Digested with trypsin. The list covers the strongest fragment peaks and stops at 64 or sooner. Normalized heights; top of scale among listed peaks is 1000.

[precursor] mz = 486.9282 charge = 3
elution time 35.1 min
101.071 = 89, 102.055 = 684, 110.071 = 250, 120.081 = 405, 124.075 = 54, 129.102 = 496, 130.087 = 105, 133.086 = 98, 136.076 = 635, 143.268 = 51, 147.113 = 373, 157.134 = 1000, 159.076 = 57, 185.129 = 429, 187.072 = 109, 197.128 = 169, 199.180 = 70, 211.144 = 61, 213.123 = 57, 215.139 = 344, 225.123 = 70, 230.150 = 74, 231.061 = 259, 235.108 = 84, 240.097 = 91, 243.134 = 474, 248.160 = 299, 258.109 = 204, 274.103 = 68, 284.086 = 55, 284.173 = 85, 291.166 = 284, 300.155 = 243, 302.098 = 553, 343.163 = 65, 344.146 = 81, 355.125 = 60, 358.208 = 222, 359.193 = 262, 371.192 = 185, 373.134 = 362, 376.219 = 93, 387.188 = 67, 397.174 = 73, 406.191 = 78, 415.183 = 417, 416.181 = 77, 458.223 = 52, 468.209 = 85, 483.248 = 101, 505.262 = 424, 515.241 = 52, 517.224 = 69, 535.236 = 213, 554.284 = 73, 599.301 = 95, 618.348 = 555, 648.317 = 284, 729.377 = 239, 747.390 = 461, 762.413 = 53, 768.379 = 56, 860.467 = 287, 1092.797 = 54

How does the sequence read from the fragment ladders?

Precursor at m/z 486.9282 and 3+, hence neutral mass 1457.763 Da.

Series: y; read from: C-terminus; start: water plus a proton (19.018):
y1 147.113: +128.095 = K
y2 248.160: +101.047 = T
y3 376.219: +128.059 = Q
y4 505.262: +129.043 = E
y5 618.348: +113.086 = L/I
y6 747.390: +129.042 = E
y7 860.467: +113.077 = L/I
Mass difference, last y ion to MH+: 598.30 = residues not identified by this step

The b series goes from the N-terminus, and its starting value is a proton (1.007):
b2 185.129: +184.122 = perhaps A + L/I (order unknown)
b3 300.155: +115.026 = D
b4 415.183: +115.028 = D
b6 599.301: +184.118 = perhaps A + L/I (order unknown)

That gives <gap 184.122>DD<gap 184.118>LELEQTK; these steps do not settle the rest. Mass does not tell L from I, so L stands for either.

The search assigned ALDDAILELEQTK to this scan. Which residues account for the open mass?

Gap 184.122 -> AL (184.121)
Gap 184.118 -> AI (184.121)
Whole peptide: calculated 1457.761 Da, measured 1457.763.

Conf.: near certain
Peak assignments: 101.071 -> immonium Q, 102.055 -> immonium E, 129.102 -> y1-H2O+, 130.087 -> y1-NH3+, 147.113 -> y1+, 157.134 -> a2+, 159.076 -> int DA-CO, 185.129 -> b2+, 187.072 -> int DA, 215.139 -> int LE-CO, 225.123 -> int LE-H2O, 230.150 -> y2-H2O+, 231.061 -> int DD, 240.097 -> int EQ-H2O, 243.134 -> int LE, 248.160 -> y2+, 258.109 -> int EQ, 300.155 -> b3+, 302.098 -> int DDA, 344.146 -> int LDD, 358.208 -> y3-H2O+, 359.193 -> y3-NH3+, 371.192 -> int LEQ, 376.219 -> y3+, 387.188 -> a4+, 397.174 -> b4-H2O+, 415.183 -> b4+, 416.181 -> b4+ isotope, 468.209 -> b5-H2O+, 505.262 -> y4+, 599.301 -> b6+, 618.348 -> y5+, 729.377 -> y6-H2O+, 747.390 -> y6+, 860.467 -> y7+